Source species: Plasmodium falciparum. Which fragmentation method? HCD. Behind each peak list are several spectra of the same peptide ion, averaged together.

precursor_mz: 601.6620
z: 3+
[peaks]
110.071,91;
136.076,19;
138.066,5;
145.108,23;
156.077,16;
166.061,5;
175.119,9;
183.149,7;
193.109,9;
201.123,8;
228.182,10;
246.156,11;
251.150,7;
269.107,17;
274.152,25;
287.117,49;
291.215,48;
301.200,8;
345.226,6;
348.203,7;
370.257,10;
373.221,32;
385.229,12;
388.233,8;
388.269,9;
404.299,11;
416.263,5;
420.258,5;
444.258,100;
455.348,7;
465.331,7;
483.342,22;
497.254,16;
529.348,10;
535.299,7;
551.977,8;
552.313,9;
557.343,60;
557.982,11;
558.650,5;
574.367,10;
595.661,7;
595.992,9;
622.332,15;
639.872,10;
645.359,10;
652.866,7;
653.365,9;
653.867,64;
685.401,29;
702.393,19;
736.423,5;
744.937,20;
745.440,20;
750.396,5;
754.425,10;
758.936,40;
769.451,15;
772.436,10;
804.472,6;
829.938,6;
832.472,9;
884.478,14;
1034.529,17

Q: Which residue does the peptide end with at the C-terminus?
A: Methionine, symbol M.

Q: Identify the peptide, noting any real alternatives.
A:
  [iTRAQ4plex]-EVALQSFDK[iTRAQ4plex]PIHM - 0.99

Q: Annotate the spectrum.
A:
immonium H: 110.071
tag ion: 145.108
a1: 246.156
internal IH: 251.150
y2-H2O: 269.107
b1: 274.152
y2: 287.117
a2: 345.226
internal PIH: 348.203
internal K[iTRAQ4plex]P: 370.257
b2: 373.221
y5^2+: 385.229
internal DK[iTRAQ4plex]: 388.233
a3: 416.263
b3: 444.258
internal K[iTRAQ4plex]PI: 483.342
y4: 497.254
a4: 529.348
internal FDK[iTRAQ4plex]: 535.299
b4: 557.343
parent-H2O^3+: 595.661
parent-NH3^3+: 595.992
internal SFDK[iTRAQ4plex]: 622.332
b9-NH3^2+: 645.359
b9^2+: 653.867
b5: 685.401
b10^2+: 702.393
b6-H2O: 754.425
b11^2+: 758.936
y5: 769.451
b6: 772.436
y6: 884.478
b8: 1034.529

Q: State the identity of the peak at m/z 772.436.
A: The m/z 772.436 peak is b6, meaning the first 6 residues (EVALQS), charge 1+.

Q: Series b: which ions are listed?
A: b1, b2, b3, b4, b5, b6, b8, b9, b10 and b11.